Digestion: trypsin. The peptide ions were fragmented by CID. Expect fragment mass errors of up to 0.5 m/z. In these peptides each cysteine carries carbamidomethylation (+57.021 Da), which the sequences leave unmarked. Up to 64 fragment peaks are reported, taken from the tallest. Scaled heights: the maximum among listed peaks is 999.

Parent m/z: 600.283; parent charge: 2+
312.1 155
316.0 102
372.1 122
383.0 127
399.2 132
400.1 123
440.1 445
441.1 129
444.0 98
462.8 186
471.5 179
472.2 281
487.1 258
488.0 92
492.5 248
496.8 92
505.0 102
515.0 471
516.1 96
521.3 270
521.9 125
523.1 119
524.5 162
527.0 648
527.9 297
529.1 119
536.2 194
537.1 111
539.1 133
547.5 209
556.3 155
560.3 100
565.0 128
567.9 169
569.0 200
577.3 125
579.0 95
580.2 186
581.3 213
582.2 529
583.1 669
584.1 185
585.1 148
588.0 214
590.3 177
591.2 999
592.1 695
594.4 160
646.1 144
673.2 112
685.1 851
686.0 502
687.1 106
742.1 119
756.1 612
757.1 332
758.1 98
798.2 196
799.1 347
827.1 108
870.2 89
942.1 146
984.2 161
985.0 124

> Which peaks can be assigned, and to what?
591.2 → prec-H2O^2+
685.1 → y7
527.0 → y5
756.1 → y8
686.0 → y7 M+1
515.0 → b5
440.1 → y4
799.1 → b9-H2O
757.1 → y8 M+1
527.9 → y5 M+1
487.1 → a5
536.2 → y10^2+
471.5 → y9^2+
312.1 → y2
441.1 → y4 M+1
383.0 → y3
742.1 → b8-H2O
673.2 → b7
444.0 → b4
516.1 → b5 M+1
870.2 → b10-H2O

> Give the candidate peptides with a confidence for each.
GAEWASASGAHR
Reliability: 0.99

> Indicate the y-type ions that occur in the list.
y2, y3, y4, y5, y7, y8, y9 and y10.